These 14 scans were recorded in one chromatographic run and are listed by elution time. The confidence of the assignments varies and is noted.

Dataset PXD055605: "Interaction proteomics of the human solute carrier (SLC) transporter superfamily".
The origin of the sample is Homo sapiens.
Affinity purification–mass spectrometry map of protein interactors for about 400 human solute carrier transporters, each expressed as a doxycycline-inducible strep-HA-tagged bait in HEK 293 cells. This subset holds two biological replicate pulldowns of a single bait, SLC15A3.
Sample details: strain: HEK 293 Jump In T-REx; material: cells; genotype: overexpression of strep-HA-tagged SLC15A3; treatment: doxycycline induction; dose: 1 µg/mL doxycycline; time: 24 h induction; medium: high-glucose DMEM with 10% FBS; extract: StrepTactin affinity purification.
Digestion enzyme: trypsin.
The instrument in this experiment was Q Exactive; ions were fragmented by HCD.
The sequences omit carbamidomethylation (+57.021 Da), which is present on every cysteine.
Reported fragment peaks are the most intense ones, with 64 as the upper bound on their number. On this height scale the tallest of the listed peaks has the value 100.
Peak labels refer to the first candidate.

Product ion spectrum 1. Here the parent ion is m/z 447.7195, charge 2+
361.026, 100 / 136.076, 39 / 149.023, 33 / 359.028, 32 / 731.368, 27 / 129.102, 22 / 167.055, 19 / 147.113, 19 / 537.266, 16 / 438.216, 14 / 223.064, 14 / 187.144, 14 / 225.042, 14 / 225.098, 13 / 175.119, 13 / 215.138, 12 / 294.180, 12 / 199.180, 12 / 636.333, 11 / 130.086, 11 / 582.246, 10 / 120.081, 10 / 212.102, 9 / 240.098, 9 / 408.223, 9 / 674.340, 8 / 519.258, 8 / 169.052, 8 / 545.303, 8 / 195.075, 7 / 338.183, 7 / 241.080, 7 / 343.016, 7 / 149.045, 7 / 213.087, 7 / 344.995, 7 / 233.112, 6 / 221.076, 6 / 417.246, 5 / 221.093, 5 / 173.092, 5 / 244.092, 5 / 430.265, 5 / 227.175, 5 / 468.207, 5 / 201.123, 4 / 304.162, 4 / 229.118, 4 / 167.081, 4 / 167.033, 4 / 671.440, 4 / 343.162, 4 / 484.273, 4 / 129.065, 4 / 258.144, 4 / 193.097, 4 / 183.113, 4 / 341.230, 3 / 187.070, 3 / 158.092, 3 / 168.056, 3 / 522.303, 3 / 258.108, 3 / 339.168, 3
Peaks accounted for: {"175.119": "y1", "304.162": "y2", "417.246": "y3", "545.303": "y4", "674.340": "y5", "731.368": "y6", "221.093": "b2", "158.092": "y1-NH3", "193.097": "a2", "136.076": "Y immonium"}
Peptide call: YGEQLER
Probability correct: 95%
Next best: none
Calculated monoisotopic mass: 893.4243 Da
Cleavages seen: 6 of 6
Source protein: DnaJ homolog subfamily C member 30, mitochondrial (DNAJC30, Q96LL9)
Location: 172-178
Termini: one end was not made by the enzyme

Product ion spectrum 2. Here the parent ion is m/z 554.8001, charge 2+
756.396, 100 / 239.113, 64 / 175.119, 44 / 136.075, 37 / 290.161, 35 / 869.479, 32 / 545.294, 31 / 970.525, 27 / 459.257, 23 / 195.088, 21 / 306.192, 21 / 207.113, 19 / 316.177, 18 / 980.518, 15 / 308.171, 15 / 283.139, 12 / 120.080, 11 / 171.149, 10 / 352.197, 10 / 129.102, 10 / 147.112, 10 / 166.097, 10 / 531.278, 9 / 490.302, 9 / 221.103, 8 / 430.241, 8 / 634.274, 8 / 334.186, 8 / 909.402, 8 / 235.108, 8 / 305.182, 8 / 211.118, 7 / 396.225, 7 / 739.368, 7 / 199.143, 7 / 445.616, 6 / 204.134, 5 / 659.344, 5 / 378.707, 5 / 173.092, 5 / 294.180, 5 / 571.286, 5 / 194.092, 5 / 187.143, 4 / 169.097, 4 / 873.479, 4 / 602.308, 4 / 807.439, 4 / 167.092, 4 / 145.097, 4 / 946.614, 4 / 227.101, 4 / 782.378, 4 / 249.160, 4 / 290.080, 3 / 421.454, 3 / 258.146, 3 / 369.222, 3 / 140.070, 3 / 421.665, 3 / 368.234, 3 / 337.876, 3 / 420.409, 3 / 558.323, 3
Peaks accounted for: none
Peptide call: no confident match

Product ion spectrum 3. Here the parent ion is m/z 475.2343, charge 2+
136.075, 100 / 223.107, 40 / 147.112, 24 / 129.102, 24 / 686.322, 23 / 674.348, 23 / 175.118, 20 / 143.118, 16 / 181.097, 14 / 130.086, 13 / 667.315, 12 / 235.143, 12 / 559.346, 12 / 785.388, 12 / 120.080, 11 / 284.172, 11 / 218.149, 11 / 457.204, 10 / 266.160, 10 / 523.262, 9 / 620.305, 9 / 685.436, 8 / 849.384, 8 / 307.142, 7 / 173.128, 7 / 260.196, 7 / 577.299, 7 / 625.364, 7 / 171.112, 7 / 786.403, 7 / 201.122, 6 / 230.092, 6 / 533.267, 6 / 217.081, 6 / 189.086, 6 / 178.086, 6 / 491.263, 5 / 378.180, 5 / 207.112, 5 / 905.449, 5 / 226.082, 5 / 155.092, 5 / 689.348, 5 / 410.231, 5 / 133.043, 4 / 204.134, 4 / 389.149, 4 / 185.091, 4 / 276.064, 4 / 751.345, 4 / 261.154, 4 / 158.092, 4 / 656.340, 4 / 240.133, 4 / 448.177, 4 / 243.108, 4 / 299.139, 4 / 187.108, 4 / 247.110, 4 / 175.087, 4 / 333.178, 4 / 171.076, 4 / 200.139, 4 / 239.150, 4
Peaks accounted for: {"147.112": "y1", "204.134": "y2", "333.178": "y3", "533.267": "y5", "689.348": "y6", "849.384": "y7", "129.102": "y1-H2O", "130.086": "y1-NH3", "187.108": "y2-NH3", "133.043": "C(cam) immonium"}
Peptide call: VCRAEEGK picked at isotope +1
Probability correct: 90%
Next best: none
Calculated monoisotopic mass: 947.4495 Da
Cleavages seen: 6 of 7
Source protein: Zinc finger protein 609 (ZNF609, O15014)
Location: 750-757

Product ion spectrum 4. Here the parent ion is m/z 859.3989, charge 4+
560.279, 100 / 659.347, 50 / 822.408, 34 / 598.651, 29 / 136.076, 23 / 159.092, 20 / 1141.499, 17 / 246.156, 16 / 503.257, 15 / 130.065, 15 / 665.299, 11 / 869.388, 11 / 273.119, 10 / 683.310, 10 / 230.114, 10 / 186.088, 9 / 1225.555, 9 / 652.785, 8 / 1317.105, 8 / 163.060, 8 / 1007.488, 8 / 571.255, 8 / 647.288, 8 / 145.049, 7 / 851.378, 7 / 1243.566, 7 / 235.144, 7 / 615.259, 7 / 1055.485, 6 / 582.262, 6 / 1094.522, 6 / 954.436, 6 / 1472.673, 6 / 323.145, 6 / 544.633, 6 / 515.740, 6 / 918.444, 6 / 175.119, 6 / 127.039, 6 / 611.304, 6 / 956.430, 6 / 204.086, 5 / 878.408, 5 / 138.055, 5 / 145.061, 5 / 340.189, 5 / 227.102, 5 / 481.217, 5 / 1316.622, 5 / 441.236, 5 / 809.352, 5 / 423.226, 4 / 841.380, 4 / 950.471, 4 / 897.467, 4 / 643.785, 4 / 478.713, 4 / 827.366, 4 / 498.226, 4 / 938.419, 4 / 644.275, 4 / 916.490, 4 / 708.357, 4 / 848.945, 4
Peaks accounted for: none
Peptide call: unidentified

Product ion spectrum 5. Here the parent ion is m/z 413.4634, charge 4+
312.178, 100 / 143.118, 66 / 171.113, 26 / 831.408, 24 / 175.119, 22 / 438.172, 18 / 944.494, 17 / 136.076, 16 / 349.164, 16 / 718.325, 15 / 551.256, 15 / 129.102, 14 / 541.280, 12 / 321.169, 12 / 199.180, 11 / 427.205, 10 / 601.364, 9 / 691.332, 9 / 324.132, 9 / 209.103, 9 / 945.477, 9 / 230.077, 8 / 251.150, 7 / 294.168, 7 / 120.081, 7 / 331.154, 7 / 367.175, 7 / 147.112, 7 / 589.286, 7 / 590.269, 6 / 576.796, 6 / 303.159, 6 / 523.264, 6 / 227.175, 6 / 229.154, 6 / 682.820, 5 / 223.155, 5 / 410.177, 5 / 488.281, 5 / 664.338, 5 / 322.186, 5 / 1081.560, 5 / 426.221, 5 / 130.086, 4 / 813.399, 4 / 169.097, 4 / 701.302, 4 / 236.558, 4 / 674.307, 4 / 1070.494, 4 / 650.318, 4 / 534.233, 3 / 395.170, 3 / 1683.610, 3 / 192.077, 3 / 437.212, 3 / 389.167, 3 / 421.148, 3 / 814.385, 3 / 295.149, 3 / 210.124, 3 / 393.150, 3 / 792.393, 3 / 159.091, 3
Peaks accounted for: {"175.119": "y1", "312.178": "y2", "427.205": "y3", "590.269": "y4", "718.325": "y5", "831.408": "y6", "944.494": "y7", "1081.560": "y8", "541.280": "y8^2", "576.796": "y9^2", "691.332": "y11^2", "171.113": "b2", "294.168": "y2-H2O", "295.149": "y2-NH3", "410.177": "y3-NH3", "701.302": "y5-NH3", "814.385": "y6-NH3", "682.820": "y11-NH3^2", "143.118": "a2", "199.180": "int. LL-CO", "209.103": "int. AH", "223.155": "int. HL-CO", "227.175": "int. LL", "230.077": "int. ND", "251.150": "int. HL", "322.186": "int. AHL", "324.132": "int. DAH", "437.212": "int. DAHL", "438.172": "int. NDAH", "136.076": "Y immonium"}
Peptide call: VAVNDAHLLQYN[Deamidated]HR
Probability correct: 98%
Next best: none
Calculated monoisotopic mass: 1649.8274 Da
Cleavages seen: 11 of 13
Source protein: Galectin-3 (LGALS3, P17931)
Location: 211-224

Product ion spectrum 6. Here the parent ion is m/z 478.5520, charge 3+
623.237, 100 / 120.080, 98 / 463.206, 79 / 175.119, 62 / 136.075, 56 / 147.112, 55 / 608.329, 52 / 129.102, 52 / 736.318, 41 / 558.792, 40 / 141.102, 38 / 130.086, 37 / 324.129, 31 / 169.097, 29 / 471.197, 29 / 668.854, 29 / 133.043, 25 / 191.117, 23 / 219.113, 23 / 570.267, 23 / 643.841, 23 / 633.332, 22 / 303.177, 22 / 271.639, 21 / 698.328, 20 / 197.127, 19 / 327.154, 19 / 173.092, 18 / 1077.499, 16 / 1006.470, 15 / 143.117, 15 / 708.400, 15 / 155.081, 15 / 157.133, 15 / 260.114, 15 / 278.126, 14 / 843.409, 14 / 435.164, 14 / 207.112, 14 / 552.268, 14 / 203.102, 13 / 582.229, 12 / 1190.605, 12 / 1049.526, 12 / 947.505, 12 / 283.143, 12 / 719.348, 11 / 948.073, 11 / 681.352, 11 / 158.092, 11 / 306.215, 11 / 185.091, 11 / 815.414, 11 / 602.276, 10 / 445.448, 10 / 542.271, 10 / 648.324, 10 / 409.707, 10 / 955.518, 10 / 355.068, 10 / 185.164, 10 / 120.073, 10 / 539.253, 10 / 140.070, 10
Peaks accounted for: {"175.119": "y1", "303.177": "y2", "463.206": "y3", "623.237": "y4", "736.318": "y5", "324.129": "b3", "471.197": "b4", "570.267": "b5", "698.328": "b6", "158.092": "y1-NH3", "542.271": "a5", "120.080": "F immonium", "133.043": "C(cam) immonium"}
Peptide call: GT[Formyl]HFVQLCCQR
Probability correct: 55%
Next best: [Formyl]-GTHFVQLCCQR [30%]; something else [15%]
Source protein: Methylcrotonoyl-CoA carboxylase beta chain, mitochondrial (MCCC2, Q9HCC0)
Location: 384-394

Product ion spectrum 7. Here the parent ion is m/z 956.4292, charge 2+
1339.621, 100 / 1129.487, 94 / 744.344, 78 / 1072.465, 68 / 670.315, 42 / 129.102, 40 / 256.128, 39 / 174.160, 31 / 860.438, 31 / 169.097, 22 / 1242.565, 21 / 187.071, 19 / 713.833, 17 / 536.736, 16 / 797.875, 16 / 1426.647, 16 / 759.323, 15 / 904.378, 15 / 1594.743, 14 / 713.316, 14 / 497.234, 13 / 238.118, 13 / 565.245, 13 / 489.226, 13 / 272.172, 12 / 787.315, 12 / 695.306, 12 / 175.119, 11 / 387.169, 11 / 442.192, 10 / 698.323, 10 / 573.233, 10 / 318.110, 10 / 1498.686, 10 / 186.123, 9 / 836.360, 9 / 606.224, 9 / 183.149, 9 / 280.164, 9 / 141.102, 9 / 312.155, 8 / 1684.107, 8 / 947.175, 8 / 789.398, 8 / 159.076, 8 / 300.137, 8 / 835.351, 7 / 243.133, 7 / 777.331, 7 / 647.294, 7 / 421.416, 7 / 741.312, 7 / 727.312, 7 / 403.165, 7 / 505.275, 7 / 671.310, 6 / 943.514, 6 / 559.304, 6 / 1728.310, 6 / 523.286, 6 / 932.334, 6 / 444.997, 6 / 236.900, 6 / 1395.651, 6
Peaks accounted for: {"175.119": "y1", "272.172": "y2", "489.226": "y4", "647.294": "y6", "744.344": "y7", "904.378": "y8", "1072.465": "y10", "536.736": "y10^2", "1129.487": "y11", "565.245": "y11^2", "1242.565": "y12", "1339.621": "y13", "670.315": "y13^2", "1426.647": "y14", "713.833": "y14^2", "1594.743": "y16", "797.875": "y16^2", "187.071": "b2", "318.110": "b3", "573.233": "b6", "727.312": "y7-NH3", "159.076": "a2", "141.102": "int. PA-CO", "169.097": "int. PA", "238.118": "int. PAS-H2O", "256.128": "int. PAS", "300.137": "int. MPA", "387.169": "int. MPAS", "523.286": "int. PASPLG"}
Peptide call: GEMPASPLGPACPSAGCPR
Probability correct: 99%
Next best: none
Calculated monoisotopic mass: 1910.8437 Da
Cleavages seen: 13 of 18
Source protein: Solute carrier family 15 member 3 (SLC15A3, Q8IY34)
Location: 132-150
Termini: one end was not made by the enzyme

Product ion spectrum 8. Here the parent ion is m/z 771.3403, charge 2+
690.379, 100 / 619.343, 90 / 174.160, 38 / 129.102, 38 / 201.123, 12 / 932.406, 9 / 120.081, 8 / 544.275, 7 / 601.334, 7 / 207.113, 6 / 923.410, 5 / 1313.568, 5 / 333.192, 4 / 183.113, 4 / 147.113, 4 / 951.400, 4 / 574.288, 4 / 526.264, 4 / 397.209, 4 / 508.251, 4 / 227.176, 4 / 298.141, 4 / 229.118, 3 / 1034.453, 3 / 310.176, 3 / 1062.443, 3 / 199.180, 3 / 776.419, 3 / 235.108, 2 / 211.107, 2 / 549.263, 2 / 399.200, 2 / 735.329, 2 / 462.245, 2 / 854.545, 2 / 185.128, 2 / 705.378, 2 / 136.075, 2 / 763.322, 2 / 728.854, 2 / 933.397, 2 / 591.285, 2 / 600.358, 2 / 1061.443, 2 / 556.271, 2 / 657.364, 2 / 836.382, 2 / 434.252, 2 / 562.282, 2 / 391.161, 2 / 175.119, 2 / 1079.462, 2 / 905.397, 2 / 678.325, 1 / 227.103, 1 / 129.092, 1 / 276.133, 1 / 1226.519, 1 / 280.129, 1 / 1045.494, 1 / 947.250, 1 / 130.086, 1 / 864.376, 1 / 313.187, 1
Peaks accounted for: {"147.113": "y1", "333.192": "y2", "549.263": "y4", "735.329": "y6", "836.382": "y7", "951.400": "y8", "1079.462": "y9", "1226.519": "y10", "1313.568": "y11", "229.118": "b2", "591.285": "b5", "864.376": "b8", "129.102": "y1-H2O", "130.086": "y1-NH3", "933.397": "y8-H2O", "1061.443": "y9-H2O", "211.107": "b2-H2O", "298.141": "b3-H2O", "1062.443": "b10-H2O", "201.123": "a2", "120.081": "F immonium"}
Peptide call: EVSFQS[Formyl]TGESEWK
Probability correct: 45%
Next best: EVSFQST[Formyl]GESEWK [25%]; something else [30%]

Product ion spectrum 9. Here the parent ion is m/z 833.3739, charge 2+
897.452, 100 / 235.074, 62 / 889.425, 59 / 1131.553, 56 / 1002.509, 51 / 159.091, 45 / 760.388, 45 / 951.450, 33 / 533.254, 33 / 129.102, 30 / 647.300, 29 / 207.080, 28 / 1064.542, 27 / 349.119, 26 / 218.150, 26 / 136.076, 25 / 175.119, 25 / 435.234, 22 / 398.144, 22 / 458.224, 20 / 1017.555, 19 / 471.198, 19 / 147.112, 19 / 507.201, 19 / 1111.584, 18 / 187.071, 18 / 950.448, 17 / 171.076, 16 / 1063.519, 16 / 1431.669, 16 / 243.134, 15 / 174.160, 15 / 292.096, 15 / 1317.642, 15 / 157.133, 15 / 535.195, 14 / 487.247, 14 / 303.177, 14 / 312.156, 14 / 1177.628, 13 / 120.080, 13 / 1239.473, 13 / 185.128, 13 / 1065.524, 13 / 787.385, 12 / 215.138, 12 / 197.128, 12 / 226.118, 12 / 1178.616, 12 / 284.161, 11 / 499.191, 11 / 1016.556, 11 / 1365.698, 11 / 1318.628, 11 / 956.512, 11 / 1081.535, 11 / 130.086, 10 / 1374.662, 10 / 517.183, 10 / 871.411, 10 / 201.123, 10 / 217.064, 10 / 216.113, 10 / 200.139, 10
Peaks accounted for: {"147.112": "y1", "218.150": "y2", "533.254": "y5", "647.300": "y6", "760.388": "y7", "889.425": "y8", "1002.509": "y9", "1131.553": "y10", "1317.642": "y11", "1374.662": "y12", "1431.669": "y13", "235.074": "b2", "292.096": "b3", "349.119": "b4", "535.195": "b5", "129.102": "y1-H2O", "130.086": "y1-NH3", "200.139": "y2-H2O", "201.123": "y2-NH3", "458.224": "y4-H2O", "871.411": "y8-H2O", "171.076": "b2-CH4SO", "217.064": "b2-H2O", "471.198": "b5-CH4SO", "517.183": "b5-H2O", "207.080": "a2", "507.201": "a5", "187.071": "int. GT[Formyl]", "215.138": "int. EL-CO", "243.134": "int. EL", "159.091": "W immonium"}
Peptide call: M[Oxidation]SGGWELELNGT[Formyl]EAK
Probability correct: 85%
Next best: something else [15%]
Calculated monoisotopic mass: 1664.7352 Da
Cleavages seen: 11 of 14
Source protein: Complement component 1 Q subcomponent-binding protein, mitochondrial (C1QBP, Q07021)
Location: 105-119

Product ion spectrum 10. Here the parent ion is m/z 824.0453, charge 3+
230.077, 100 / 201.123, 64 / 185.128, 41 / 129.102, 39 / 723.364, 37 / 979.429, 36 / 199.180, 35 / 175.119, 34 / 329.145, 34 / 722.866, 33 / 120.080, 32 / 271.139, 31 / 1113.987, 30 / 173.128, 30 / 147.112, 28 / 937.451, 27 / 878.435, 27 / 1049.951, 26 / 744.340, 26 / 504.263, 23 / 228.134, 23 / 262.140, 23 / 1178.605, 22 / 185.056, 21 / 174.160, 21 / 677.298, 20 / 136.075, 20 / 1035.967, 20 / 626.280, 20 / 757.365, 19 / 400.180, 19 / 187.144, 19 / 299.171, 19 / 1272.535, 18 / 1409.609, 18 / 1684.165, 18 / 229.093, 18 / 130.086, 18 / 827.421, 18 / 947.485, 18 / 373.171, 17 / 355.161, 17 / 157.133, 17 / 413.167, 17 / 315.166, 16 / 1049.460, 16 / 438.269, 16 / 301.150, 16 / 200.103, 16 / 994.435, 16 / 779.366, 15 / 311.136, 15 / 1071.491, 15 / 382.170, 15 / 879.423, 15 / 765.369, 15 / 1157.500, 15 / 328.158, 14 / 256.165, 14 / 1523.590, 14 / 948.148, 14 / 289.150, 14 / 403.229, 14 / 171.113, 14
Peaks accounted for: {"147.112": "y1", "262.140": "y2", "504.263": "y4", "1157.500": "y10", "1272.535": "y11", "1409.609": "y12", "979.429": "y17^2", "1035.967": "y18^2", "1071.491": "y19^2", "230.077": "b2", "329.145": "b3", "400.180": "b4", "947.485": "b9", "129.102": "y1-H2O", "130.086": "y1-NH3", "373.171": "y3-H2O", "311.136": "b3-H2O", "382.170": "b4-H2O", "677.298": "b13-NH3^2", "301.150": "a3", "256.165": "int. AIA", "136.075": "Y immonium"}
Peptide call: NN[Deamidated]VAIAVTYNHDGSYSMQIEDK
Probability correct: 60%
Next best: N[Deamidated]NVAIAVTYNHDGSYSMQIEDK [35%]
Source protein: Methylcrotonoyl-CoA carboxylase subunit alpha, mitochondrial (MCCC1, Q96RQ3)
Location: 560-581

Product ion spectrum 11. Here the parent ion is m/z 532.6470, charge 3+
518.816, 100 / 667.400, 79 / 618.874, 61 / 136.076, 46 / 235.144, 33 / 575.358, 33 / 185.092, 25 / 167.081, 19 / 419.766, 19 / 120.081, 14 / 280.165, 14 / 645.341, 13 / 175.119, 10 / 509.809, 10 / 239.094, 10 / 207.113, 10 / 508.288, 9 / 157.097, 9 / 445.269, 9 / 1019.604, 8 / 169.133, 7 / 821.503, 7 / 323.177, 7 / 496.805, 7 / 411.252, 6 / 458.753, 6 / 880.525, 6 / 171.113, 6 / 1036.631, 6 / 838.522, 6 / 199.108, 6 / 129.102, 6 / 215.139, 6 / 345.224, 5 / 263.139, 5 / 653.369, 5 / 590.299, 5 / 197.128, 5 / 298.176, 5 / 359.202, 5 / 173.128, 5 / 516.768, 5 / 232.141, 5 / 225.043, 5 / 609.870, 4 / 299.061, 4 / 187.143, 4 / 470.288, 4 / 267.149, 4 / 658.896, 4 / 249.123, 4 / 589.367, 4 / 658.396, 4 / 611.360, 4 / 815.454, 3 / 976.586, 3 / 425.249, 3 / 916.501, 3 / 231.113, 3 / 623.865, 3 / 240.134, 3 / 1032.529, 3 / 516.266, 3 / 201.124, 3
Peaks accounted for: {"175.119": "y1", "359.202": "y3", "838.522": "y7", "419.766": "y7^2", "470.288": "y8^2", "1036.631": "y9", "518.816": "y9^2", "575.358": "y10^2", "618.874": "y11^2", "667.400": "y12^2", "445.269": "y12^3", "263.139": "b2", "611.360": "y5-NH3", "821.503": "y7-NH3", "411.252": "y7-NH3^2", "1019.604": "y9-NH3", "509.809": "y9-H2O^2", "609.870": "y11-H2O^2", "658.396": "y12-H2O^2", "658.896": "b12-H2O^2", "235.144": "a2", "157.097": "int. PS-CO", "167.081": "int. PS-H2O", "171.113": "int. PT-CO", "173.128": "int. SL-CO", "185.092": "int. PS", "199.108": "int. PT", "201.124": "int. SL", "280.165": "int. PSL-H2O", "298.176": "int. PSL", "136.076": "Y immonium"}
Peptide call: VYPSLPTPLLRPSR
Probability correct: 99%
Next best: none
Calculated monoisotopic mass: 1594.9195 Da
Cleavages seen: 8 of 13
Source protein: Nuclear envelope pore membrane protein POM 121 (POM121, Q96HA1)
Location: 197-210
Termini: one end was not made by the enzyme

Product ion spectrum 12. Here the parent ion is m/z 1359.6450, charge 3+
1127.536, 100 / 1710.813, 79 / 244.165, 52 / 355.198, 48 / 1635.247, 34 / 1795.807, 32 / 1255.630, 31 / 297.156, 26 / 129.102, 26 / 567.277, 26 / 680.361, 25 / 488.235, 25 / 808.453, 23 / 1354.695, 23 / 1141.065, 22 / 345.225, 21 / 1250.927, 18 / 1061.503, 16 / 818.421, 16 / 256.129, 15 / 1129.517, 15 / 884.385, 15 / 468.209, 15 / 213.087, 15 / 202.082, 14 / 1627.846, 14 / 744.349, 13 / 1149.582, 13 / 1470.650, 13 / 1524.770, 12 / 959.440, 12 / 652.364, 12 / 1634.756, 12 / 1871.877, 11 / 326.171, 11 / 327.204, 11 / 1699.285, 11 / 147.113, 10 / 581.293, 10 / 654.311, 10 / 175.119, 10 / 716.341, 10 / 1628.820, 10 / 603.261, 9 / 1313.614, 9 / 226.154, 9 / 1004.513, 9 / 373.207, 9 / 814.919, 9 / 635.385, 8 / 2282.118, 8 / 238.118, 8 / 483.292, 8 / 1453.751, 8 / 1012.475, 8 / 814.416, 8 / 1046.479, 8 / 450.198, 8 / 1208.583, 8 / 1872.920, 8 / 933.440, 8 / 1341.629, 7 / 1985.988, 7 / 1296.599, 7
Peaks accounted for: {"147.113": "y1", "244.165": "y2", "373.207": "y3", "488.235": "y4", "603.261": "y5", "716.341": "y6", "959.440": "y8", "1127.536": "y10", "1255.630": "y11", "1354.695": "y12", "1453.751": "y13", "1627.846": "y15", "814.416": "y15^2", "1871.877": "y17", "1141.065": "y21^2", "1313.614": "y24^2", "1634.756": "y29^2", "1250.927": "y34^3", "326.171": "b3", "581.293": "b6", "680.361": "b7", "808.453": "b8", "1149.582": "b11", "1795.807": "b16", "1046.479": "b19^2", "129.102": "y1-H2O", "226.154": "y2-H2O", "355.198": "y3-H2O", "1012.475": "y9-H2O", "652.364": "a7", "213.087": "int. PD", "238.118": "int. PSA-H2O", "256.129": "int. PSA", "297.156": "int. PAQ", "468.209": "int. PDPSA", "483.292": "int. PSAVK", "567.277": "int. PDPSAV", "654.311": "int. PAQIED", "814.919": "y15^2+i", "1635.247": "y29^2+i"}
Peptide call: IPDPSAVKPEDWDESEPAQIEDSSVVKPAGWLDDEPK picked at isotope +1
Probability correct: 85%
Next best: something else [15%]
Calculated monoisotopic mass: 4074.9222 Da
Cleavages seen: 21 of 36
Source protein: Calmegin (CLGN, O14967)
Location: 284-320

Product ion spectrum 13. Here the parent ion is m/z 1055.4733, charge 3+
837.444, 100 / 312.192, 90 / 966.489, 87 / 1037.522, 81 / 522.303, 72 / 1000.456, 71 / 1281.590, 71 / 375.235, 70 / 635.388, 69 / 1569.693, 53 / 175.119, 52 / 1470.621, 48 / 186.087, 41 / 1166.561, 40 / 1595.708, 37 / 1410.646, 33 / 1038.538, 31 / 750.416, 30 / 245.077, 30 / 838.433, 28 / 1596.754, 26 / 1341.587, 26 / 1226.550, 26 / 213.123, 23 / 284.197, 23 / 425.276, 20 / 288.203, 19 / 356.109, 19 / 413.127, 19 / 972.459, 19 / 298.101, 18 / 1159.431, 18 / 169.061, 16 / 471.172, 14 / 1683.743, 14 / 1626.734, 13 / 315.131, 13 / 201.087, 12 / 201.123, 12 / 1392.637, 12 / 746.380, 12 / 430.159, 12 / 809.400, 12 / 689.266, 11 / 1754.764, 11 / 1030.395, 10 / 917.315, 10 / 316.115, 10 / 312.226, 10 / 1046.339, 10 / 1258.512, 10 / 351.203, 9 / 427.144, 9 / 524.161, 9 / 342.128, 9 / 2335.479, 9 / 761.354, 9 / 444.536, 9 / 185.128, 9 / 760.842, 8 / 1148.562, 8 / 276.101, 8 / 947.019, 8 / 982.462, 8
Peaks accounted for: {"175.119": "y1", "288.203": "y2", "375.235": "y3", "522.303": "y4", "635.388": "y5", "750.416": "y6", "837.444": "y7", "966.489": "y8", "1037.522": "y9", "1166.561": "y10", "1281.590": "y11", "1410.646": "y12", "1595.708": "y14", "213.123": "b2", "312.192": "b3", "425.276": "b4", "1000.456": "b8", "1226.550": "b10", "1341.587": "b11", "1470.621": "b12", "1569.693": "b13", "1754.764": "b15", "1148.562": "y10-H2O", "1392.637": "y12-H2O", "760.842": "y13-H2O^2", "185.128": "a2", "284.197": "a3", "972.459": "a8", "186.087": "int. GQ", "201.087": "int. EA", "201.123": "int. SI", "245.077": "int. ED", "298.101": "int. DEA-H2O", "315.131": "int. GQE", "316.115": "int. DEA", "342.128": "int. PED", "413.127": "int. DCH", "430.159": "int. GQED", "471.172": "int. PEDE"}
Peptide call: [Formyl]-ALVLDCHYPEDEVGQEDEAESDIFSIR
Probability correct: 65%
Next best: something else [35%]

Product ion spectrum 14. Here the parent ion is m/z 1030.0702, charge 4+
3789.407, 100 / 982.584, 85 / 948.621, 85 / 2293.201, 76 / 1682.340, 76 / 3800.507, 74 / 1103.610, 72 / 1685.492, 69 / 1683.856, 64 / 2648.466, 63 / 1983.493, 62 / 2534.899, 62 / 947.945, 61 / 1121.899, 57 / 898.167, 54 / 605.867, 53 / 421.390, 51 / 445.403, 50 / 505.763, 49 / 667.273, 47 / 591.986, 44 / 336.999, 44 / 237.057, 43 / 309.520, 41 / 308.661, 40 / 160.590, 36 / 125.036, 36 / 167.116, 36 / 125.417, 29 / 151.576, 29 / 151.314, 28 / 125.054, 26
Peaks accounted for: none
Peptide call: not identified